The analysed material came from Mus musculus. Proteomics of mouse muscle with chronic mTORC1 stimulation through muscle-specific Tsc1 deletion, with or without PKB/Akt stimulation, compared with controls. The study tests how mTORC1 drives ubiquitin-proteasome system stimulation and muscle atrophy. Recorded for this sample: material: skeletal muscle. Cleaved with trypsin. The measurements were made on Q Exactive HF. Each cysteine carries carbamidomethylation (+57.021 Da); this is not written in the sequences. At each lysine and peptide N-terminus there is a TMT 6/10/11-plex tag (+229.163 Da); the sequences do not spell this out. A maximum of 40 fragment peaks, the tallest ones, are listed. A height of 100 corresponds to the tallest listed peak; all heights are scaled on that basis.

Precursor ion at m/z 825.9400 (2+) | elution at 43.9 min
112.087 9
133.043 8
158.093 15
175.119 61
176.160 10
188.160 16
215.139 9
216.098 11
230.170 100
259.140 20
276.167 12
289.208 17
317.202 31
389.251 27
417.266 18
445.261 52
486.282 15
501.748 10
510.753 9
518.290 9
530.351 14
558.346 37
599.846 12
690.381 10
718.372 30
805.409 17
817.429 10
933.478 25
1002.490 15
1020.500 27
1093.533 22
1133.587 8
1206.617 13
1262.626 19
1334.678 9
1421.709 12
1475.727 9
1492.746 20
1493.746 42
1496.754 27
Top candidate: SQLCSQSLEITR - 0.99
Mods: only the fixed ones | Elemental formula: C65[13C]4H120N19[15N]O24S | Share of listed intensity explained: 75% | Backbone bonds with an ion: 10 of 11 | Organism: Mus musculus | Observed mass: 1649.865 Da | Order taken from the database: Q6-S7
Assigned peaks:
112.087 9 imm R-NH3
133.043 8 imm C(cam)
158.093 15 y1-NH3
175.119 61 y1
176.160 10 unassigned
188.160 16 unassigned
215.139 9 int(IT)
216.098 11 int(SQ)
230.170 100 whole tag
259.140 20 y2-NH3
276.167 12 y2
289.208 17 a1
317.202 31 b1
389.251 27 y3
417.266 18 a2
445.261 52 b2
486.282 15 unassigned
501.748 10 unassigned
510.753 9 unassigned
518.290 9 y4
530.351 14 a3
558.346 37 b3
599.846 12 unassigned
690.381 10 a4
718.372 30 b4
805.409 17 b5
817.429 10 precursor-NH3++
933.478 25 unassigned
1002.490 15 b7-H2O
1020.500 27 b7
1093.533 22 y9
1133.587 8 b8
1206.617 13 y10
1262.626 19 b9
1334.678 9 y11
1421.709 12 unassigned
1475.727 9 unassigned
1492.746 20 unassigned
1493.746 42 unassigned
1496.754 27 unassigned